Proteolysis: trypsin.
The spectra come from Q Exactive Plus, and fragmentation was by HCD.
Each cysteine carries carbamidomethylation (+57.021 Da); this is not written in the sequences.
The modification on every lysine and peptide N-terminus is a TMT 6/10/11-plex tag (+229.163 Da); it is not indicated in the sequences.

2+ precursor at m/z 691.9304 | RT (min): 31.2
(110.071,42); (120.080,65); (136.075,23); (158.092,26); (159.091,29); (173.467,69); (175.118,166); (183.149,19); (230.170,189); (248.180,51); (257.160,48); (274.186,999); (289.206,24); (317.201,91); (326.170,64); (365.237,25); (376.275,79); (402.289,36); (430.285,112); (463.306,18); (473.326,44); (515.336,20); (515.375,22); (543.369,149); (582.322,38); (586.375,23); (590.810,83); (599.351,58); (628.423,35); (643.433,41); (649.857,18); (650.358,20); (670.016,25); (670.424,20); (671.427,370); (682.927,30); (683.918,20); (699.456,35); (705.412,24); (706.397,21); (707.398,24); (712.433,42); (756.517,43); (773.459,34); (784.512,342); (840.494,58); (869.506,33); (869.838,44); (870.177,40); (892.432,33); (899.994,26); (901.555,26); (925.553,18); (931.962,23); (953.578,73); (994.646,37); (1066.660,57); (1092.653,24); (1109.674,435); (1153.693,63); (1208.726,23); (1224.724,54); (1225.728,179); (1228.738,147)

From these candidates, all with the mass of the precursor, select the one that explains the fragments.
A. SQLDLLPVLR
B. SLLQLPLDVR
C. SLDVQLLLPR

Option: B; peptide: SLLQLPLDVR.

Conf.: near certain
What each peak is: 158.092: y(1)-NH3+; 175.118: y(1)+; 230.170: whole tag; 257.160: y(2)-NH3+; 274.186: y(2)+; 289.206: a(1)+; 317.201: b(1)+; 326.170: internal PLD; 402.289: a(2)+; 430.285: b(2)+; 515.375: a(3)+; 543.369: b(3)+; 582.322: y(5)-NH3+; 599.351: y(5)+; 643.433: a(4)+; 671.427: b(4)+; 682.927: prec-H2O++; 712.433: y(6)+; 756.517: a(5)+; 784.512: b(5)+; 840.494: y(7)+; 953.578: y(8)+; 994.646: b(7)+; 1066.660: y(9)+; 1092.653: b(8)-NH3+; 1109.674: b(8)+